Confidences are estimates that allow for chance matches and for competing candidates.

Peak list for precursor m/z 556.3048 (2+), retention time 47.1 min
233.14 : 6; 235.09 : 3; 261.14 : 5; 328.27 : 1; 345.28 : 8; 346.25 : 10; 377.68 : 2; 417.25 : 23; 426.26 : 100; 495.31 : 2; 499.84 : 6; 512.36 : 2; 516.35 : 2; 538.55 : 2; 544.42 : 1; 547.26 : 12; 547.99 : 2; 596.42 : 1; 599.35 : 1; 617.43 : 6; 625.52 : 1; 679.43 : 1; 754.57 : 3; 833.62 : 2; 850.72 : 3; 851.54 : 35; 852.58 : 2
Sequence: IFPHTPYTK(+8.01)
Reliability: 99%
Elemental formula: C48[13C]6H78N10[15N]2O13; Precursor error: -0.3 ppm; Explained intensity: 85%; Species: Staphylococcus aureus; Order not shown by the fragments: P6-K9
Assignments:
233.14 : 6 a2; 235.09 : 3 ?; 261.14 : 5 b2; 328.27 : 1 ?; 345.28 : 8 ?; 346.25 : 10 ?; 377.68 : 2 y6 2+; 417.25 : 23 y7-H2O 2+; 426.26 : 100 y7 2+; 495.31 : 2 b4; 499.84 : 6 y8 2+; 512.36 : 2 ?; 516.35 : 2 y4; 538.55 : 2 ?; 544.42 : 1 ?; 547.26 : 12 prec-H2O 2+; 547.99 : 2 ?; 596.42 : 1 b5; 599.35 : 1 ?; 617.43 : 6 y5; 625.52 : 1 ?; 679.43 : 1 ?; 754.57 : 3 y6; 833.62 : 2 ?; 850.72 : 3 ?; 851.54 : 35 y7; 852.58 : 2 y7 isotope

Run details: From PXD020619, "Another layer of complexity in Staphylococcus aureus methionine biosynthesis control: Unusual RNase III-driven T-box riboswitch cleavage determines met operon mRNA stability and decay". Derived from Staphylococcus aureus subsp. aureus str. Newman. Cleaved with trypsin. Fragmentation technique: CID. Low-resolution MS/MS; allow 0.5 m/z on fragment masses.